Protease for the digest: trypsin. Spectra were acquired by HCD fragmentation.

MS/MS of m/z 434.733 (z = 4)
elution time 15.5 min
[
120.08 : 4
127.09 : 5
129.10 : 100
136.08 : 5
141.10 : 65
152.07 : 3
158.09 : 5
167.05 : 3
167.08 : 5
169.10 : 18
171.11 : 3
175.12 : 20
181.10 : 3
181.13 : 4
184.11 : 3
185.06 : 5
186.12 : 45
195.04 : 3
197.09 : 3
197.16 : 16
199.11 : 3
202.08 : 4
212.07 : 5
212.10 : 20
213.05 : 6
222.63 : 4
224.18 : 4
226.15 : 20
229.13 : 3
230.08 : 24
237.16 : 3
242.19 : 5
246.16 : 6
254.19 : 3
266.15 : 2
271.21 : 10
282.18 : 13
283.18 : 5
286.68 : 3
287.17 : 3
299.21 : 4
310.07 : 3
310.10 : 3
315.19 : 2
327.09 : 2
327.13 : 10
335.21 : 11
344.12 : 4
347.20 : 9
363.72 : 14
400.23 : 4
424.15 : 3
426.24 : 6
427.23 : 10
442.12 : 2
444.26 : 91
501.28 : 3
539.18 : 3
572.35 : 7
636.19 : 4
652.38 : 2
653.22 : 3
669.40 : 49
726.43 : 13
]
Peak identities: 141.10 b2-H2O(2+), 158.09 y1-NH3, 171.11 int(PT-CO), 175.12 y1, 181.10 int(PT-H2O), 184.11 int(PN-CO), 186.12 b1, 199.11 int(PT), 202.08 int(ND-CO), 212.10 int(PN), 222.63 y4(2+), 226.15 int(PK), 229.13 y2-NH3, 230.08 int(ND), 246.16 y2, 271.21 a2, 282.18 b2-NH3, 286.68 y5(2+), 299.21 b2, 327.13 int(PND), 335.21 y6(2+), 344.12 int(NDN), 347.20 y3, 426.24 y4-H2O, 427.23 y4-NH3, 444.26 y4, 572.35 y5, 652.38 y6-NH3, 669.40 y6
Suggested sequence: (+57.02)-KIPNDNDNVPKPTAR
Assignment confidence: 0.50
Alternative assignments: K(+57.02)IPNDNDNVPKPTAR 0.30; something unlisted 0.20
Positional isomers that this scan does not fully resolve.